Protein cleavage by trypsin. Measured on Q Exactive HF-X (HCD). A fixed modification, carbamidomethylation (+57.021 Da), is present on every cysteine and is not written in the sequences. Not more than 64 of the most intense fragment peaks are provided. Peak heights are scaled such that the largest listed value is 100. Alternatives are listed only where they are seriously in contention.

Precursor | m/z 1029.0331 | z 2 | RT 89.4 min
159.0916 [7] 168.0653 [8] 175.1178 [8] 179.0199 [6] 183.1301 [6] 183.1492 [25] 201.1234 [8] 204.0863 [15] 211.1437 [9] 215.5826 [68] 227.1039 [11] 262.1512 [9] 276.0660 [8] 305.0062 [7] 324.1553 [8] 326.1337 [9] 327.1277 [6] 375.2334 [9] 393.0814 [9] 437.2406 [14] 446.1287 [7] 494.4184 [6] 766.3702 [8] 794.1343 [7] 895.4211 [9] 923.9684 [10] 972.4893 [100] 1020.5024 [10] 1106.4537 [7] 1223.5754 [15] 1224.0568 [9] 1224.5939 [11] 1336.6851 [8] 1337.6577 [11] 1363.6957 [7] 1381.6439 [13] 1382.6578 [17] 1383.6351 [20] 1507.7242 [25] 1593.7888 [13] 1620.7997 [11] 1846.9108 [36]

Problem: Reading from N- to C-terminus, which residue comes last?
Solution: R, that is, arginine.

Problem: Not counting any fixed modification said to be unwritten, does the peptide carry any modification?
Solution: No, none to report.

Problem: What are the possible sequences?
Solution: LPPEIGNLTNLEEFDISR (high, 99%)

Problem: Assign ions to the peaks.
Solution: y1 (175.1178); a2 (183.1492); int. IS (201.1234); b2 (211.1437); int. PE (227.1039); y2 (262.1512); int. PPE (324.1553); y3 (375.2334); b4 (437.2406); y6 (766.3702); y7 (895.4211); y16++ (923.9684); y17++ (972.4893); prec-NH3++ (1020.5024); y10 (1223.5754); y11 (1336.6851); y13 (1507.7242); y14 (1620.7997); y16 (1846.9108)

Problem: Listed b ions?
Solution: b2 and b4.

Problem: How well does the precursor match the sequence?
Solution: m/z calculated: 1029.0311. Resulting error: +1.9 ppm.